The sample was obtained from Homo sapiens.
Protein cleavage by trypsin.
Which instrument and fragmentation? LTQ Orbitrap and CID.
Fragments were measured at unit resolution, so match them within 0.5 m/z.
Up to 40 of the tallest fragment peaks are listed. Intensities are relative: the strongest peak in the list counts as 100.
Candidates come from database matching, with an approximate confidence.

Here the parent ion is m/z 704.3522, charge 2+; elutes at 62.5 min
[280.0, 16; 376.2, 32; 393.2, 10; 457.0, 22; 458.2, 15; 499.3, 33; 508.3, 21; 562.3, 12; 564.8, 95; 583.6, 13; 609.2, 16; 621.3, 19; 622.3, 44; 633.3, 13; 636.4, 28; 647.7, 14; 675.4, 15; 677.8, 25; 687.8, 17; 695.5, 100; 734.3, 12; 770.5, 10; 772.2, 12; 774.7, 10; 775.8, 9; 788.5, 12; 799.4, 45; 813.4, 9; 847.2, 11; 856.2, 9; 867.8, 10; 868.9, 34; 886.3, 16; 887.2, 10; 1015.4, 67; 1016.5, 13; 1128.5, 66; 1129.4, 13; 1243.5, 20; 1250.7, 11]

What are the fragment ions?
280.0 = y2 +NF | 393.2 = y3 +L | 609.2 = y5 +SE | 772.2 = y6 +Y | 636.4 = b4 | 799.4 = b5 +Y | 886.3 = b6 +S | 1015.4 = b7 +E | 1128.5 = b8 +L | 376.2 = y3-NH3 | 695.5 = precursor-H2O++ | 887.2 = b6 isotope | 1016.5 = b7 isotope | 1129.4 = b8 isotope

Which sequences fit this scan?
#1 (+229.16)-SGYVYSELNF, 0.99